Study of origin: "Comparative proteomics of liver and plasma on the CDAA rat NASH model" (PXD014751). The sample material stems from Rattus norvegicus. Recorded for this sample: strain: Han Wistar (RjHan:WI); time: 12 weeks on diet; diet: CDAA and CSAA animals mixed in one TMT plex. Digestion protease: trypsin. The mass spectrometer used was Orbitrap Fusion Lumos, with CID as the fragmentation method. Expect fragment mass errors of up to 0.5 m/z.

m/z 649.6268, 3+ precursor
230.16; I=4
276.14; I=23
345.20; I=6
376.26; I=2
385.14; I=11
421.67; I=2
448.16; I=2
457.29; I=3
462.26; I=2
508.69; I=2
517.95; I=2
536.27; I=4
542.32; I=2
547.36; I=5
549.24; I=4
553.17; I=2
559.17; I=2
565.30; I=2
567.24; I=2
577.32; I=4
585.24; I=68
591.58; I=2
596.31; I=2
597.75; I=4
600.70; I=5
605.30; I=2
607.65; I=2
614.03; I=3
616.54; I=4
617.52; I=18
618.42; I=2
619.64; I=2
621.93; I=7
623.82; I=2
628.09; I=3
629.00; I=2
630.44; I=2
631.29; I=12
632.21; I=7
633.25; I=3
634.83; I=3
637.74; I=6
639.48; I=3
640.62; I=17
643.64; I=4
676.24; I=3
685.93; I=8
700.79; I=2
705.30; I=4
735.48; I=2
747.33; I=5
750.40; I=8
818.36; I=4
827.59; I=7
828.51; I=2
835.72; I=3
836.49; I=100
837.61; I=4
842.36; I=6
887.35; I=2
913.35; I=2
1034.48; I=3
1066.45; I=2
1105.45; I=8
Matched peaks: 276.14 = y2, 448.16 = y4, 577.32 = y5, 705.30 = y6, 842.36 = y7, 913.35 = y8, 457.29 = y8^2+, 565.30 = y10^2+, 600.70 = y11^2+, 547.36 = b3, 676.24 = b4, 747.33 = b5, 818.36 = b6, 1034.48 = b8, 1105.45 = b9, 621.93 = b10^2+, 685.93 = b11^2+, 750.40 = b12^2+, 836.49 = b14^2+
Proposed peptides: {"[+229.1629]-MADEAASEAHQEGDTR": 0.99}
Mods: a TMT 6/10/11-plex tag on the N-terminus | Intensity explained: 46% | Bonds covered: 10 of 15 | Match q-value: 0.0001 | Measured neutral mass: 1945.859 Da